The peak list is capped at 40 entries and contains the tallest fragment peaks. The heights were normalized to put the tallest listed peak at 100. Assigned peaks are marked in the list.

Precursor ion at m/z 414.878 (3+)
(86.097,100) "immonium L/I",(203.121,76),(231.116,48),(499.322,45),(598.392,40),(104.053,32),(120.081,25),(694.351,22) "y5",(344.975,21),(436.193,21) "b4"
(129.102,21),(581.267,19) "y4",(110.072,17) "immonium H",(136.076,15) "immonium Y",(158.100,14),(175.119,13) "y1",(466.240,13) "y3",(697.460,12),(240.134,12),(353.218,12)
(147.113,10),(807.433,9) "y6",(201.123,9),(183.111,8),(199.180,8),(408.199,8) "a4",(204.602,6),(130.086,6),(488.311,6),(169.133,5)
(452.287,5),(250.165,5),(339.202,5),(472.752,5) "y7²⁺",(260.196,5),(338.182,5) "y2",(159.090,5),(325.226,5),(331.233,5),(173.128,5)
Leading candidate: PNSHILDQYR [0.99]
Molecular formula: C54H83N17O17; Monoisotopic mass: 1241.6153 Da; Cleavages seen: 7 of 9; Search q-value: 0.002; Protein match: Cystathionine beta-synthase (CBS, P35520); Cleavage: one end was not made by the enzyme

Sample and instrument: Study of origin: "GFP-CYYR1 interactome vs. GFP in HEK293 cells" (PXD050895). The sample analysed here came from Homo sapiens. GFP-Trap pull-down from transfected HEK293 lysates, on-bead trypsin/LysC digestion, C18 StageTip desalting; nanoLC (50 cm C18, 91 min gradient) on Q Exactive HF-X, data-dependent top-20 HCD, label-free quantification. Conditions of this sample: strain: HEK293; material: cell lysate; extract: GFP-Trap affinity pull-down. The digestion used trypsin. The measurements used Q Exactive HF-X as the mass spectrometer and HCD for fragmentation.